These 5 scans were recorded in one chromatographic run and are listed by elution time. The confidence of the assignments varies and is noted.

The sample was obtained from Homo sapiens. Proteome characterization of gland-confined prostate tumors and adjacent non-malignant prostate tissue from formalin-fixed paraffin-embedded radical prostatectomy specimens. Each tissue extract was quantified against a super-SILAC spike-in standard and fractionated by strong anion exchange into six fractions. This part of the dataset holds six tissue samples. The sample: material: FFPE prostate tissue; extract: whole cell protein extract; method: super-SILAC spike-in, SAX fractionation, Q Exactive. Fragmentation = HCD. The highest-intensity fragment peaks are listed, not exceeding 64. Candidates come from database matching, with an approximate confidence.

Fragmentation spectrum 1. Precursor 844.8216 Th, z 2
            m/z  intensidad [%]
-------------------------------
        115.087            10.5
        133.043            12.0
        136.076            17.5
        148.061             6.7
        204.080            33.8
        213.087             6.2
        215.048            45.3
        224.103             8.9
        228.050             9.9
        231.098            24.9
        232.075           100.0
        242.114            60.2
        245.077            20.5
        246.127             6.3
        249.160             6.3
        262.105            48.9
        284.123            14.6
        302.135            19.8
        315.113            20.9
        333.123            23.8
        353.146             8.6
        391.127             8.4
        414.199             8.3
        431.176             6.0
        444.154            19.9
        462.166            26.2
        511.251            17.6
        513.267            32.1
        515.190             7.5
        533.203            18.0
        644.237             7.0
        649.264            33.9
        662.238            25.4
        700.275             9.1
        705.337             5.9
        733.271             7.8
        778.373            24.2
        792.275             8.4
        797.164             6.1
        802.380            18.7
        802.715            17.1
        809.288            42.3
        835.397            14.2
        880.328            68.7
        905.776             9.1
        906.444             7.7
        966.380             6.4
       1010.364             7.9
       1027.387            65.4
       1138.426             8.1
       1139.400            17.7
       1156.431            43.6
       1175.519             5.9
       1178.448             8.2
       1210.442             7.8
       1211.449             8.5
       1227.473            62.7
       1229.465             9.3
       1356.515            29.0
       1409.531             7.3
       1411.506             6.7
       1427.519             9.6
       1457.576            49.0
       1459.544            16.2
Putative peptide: AC[+57.0215]TEAEFAC[+57.0215]HSYNE (confidence 99%)
What each peak is:
232.075	b2
880.328	y7
1027.387	y8
1227.473	y10
1457.576	y12
262.105	y2
1156.431	y9
809.288	y6
649.264	y5
204.080	a2
1356.515	y11
462.166	b4
662.238	b6
231.098	internal-TE
333.123	b3
315.113	b3-H2O
245.077	y2-NH3
444.154	b4-H2O
302.135	internal-TEA
533.203	b5
1139.400	y9-NH3
136.076	immonium Y
284.123	internal-TEA-H2O
133.043	immonium C(cam)
1427.519	b12
1211.449	y10-NH3 isotope
391.127	internal-C[+57.0215]TE
1138.426	y9-H2O
1010.364	y8-NH3
1210.442	y10-NH3
515.190	b5-H2O
1409.531	b12-H2O
644.237	b6-H2O
148.061	y1
213.087	internal-TE-H2O
431.176	internal-TEAE

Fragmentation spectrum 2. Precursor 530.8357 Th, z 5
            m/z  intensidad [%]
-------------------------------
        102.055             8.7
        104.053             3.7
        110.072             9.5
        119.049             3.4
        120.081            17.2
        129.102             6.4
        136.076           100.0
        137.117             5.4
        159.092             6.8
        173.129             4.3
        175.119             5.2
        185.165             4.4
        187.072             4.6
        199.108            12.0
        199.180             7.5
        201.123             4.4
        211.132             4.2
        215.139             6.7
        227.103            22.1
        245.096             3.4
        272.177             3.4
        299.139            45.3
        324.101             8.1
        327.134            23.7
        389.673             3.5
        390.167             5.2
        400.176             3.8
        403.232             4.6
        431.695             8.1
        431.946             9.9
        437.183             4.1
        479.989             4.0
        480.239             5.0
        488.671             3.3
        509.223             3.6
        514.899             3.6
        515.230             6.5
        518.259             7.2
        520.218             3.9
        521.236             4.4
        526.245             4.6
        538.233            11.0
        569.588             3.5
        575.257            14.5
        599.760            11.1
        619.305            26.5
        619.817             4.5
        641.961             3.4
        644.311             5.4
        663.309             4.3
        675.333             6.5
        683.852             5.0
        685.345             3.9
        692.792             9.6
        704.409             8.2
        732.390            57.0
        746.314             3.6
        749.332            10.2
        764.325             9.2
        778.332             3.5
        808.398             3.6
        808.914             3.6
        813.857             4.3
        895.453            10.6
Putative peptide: YC[+57.0215]LTPEYPELGEPAHN[+0.9840]HHAHNY (confidence 80%) / YC[+57.0215]LTPEYPELGEPAHNHHAHN[+0.9840]Y (confidence 10%)
What each peak is (first sequence):
136.076	immonium Y
575.257	y15(3+)
599.760	y10(2+)
538.233	b4
749.332	y13(2+)
692.792	y12(2+)
110.072	immonium H
764.325	b6
102.055	immonium E
324.101	b2
390.167	internal-PEY
813.857	y14(2+)
437.183	b3
520.218	b4-H2O
400.176	y10(3+)
746.314	b6-H2O
778.332	y6
389.673	y6(2+)

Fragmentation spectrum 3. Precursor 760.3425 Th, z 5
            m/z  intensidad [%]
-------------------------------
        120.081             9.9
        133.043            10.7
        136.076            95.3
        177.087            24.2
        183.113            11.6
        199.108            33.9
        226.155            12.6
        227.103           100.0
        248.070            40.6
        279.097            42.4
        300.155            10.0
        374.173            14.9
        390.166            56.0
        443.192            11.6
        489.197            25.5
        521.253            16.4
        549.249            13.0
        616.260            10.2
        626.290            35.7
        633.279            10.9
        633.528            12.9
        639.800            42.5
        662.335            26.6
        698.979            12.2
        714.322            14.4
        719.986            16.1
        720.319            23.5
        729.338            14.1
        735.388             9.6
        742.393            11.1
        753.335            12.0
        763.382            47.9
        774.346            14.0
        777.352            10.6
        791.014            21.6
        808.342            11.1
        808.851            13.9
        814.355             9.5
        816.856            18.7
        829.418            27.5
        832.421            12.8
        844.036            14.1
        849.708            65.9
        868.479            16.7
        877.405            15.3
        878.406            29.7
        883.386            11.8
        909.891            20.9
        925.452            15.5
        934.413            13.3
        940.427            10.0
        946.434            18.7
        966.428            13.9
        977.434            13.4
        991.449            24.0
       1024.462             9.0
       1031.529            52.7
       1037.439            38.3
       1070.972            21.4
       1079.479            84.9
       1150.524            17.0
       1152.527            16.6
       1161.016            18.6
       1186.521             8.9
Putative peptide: [-17.0265]-QVYDPKYC[+57.0215]LTPEYPELGEPAHNHHAHNYYNSA (confidence 90%)
What each peak is:
136.076	immonium Y
1079.479	y19(2+)
849.708	y22(3+)
390.166	internal-PEY
763.382	internal-PKYC[+57.0215]LT
1037.439	b8
626.290	b10(2+)
662.335	internal-PKYC[+57.0215]L
489.197	b4
177.087	y2
720.319	y19(3+) isotope
1070.972	y19-NH3(2+)
909.891	y16(2+)
816.856	y14(2+)
1161.016	y20(2+)
1150.524	b9
719.986	y19(3+)
877.405	b7
374.173	b3
774.346	y20(3+)
966.428	y17(2+)
808.851	y14-NH3(2+) isotope
977.434	b25(3+)
549.249	internal-PKYC[+57.0215]
883.386	y23(3+)
443.192	y11(3+)
183.113	a2
808.342	y14-NH3(2+)
133.043	immonium C(cam)
616.260	internal-PEYPE
300.155	internal-ELG

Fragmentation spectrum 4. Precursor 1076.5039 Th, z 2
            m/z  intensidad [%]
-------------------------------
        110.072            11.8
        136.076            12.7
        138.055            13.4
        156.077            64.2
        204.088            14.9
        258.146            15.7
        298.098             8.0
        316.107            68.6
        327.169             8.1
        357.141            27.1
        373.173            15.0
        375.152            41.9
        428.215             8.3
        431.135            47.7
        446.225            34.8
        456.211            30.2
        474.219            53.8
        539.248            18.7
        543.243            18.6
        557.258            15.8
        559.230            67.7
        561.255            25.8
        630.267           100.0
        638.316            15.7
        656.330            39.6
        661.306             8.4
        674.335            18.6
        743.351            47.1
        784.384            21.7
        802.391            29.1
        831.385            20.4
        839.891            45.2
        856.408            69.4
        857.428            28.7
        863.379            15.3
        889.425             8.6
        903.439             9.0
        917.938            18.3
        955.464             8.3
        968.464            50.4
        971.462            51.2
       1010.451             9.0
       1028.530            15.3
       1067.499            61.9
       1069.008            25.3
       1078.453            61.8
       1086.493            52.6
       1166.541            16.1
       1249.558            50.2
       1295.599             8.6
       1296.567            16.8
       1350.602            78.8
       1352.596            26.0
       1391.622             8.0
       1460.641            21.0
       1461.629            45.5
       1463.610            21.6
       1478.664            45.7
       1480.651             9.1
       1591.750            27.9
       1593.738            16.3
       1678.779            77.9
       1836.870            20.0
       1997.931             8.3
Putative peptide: TDTGVSLQTYDDLLAKDC[+57.0215]H (confidence 99%)
What each peak is:
630.267	y5
1350.602	y11
1678.779	y14
316.107	y2
559.230	y4
156.077	y1
1067.499	prec-H2O(2+)
474.219	b5
1086.493	y9
971.462	y8
968.464	y17(2+)
1249.558	y10
431.135	y3
743.351	y6
1478.664	y12
1461.629	y12-NH3
839.891	y14(2+)
375.152	b4
656.330	b7-H2O
446.225	a5
456.211	b5-H2O
802.391	b8
1591.750	y13
357.141	b4-H2O
561.255	b6
784.384	b8-H2O
1460.641	y12-H2O
831.385	y14-NH3(2+)
1836.870	b17
674.335	b7
543.243	b6-H2O
917.938	y16(2+)
1296.567	b12
258.146	internal-TGV
373.173	internal-DTGV
136.076	immonium Y
110.072	immonium H
903.439	b9
889.425	y15(2+)
1391.622	b13-H2O
298.098	y2-H2O

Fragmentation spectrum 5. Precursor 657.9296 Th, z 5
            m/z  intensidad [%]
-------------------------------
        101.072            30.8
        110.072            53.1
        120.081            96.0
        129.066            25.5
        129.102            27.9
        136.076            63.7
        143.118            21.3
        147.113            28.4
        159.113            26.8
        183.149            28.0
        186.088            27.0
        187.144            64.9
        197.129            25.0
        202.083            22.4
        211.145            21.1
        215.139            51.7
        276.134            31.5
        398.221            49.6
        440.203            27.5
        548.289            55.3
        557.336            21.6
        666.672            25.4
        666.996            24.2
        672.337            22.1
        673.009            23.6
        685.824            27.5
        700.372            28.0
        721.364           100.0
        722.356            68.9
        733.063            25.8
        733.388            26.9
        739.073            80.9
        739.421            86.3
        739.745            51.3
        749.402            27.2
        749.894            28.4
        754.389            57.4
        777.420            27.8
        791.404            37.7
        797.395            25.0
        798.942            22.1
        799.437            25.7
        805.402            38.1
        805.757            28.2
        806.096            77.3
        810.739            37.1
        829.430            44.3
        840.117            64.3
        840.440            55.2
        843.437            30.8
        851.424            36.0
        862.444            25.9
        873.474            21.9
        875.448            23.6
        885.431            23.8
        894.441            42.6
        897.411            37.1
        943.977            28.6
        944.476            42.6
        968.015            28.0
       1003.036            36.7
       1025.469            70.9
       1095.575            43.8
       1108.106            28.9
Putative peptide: LFHPEDTGQVFQVSHSFPHPLYDM[+15.9949]SLLK (confidence 90%)
What each peak is:
721.364	y18(3+)
120.081	immonium F
1025.469	b9
187.144	y3(2+)
136.076	immonium Y
754.389	y19(3+)
548.289	y9(2+)
110.072	immonium H
398.221	b3
1095.575	y9
894.441	y15(2+)
944.476	y16(2+) isotope
897.411	b8
101.072	immonium Q
943.977	y16(2+)
147.113	y1
129.102	y1-H2O
440.203	b8-H2O(2+)
862.444	y15-CH4SO(2+)
885.431	y7
672.337	y17(3+)